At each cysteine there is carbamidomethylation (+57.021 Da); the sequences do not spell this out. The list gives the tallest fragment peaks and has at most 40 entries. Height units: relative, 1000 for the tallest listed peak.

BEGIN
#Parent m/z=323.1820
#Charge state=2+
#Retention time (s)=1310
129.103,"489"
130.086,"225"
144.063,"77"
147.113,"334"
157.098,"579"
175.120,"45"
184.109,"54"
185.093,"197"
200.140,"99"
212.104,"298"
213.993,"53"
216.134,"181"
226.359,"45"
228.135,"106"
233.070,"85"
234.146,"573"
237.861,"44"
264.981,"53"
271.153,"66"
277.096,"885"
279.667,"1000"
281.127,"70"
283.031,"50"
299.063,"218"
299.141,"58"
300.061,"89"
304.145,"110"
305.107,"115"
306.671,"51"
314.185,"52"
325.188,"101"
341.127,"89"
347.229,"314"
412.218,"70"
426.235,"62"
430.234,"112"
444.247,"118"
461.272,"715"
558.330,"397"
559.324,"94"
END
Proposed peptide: SPNLSK
How sure: 99%
PTMs: none
Error: +0.2 ppm
Neutral mass: 644.349 Da
Residues whose order the peaks leave open: none
Annotated peaks: y1-H2O (129.103), y1-NH3 (130.086), y1 (147.113), a2 (157.098), internal PN-CO (184.109), b2 (185.093), internal NL-CO (200.140), internal PN (212.104), y2-H2O (216.134), internal NL (228.135), y2 (234.146), y5-NH3^2 (271.153), y5^2 (279.667), b3-H2O (281.127), b3 (299.141), internal PNL (325.188), y3 (347.229), b4 (412.218), y4-NH3 (444.247), y4 (461.272), y5 (558.330)

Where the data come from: The sample analysed here came from Homo sapiens. Digestion was done with trypsin. For these spectra the fragmentation method was HCD.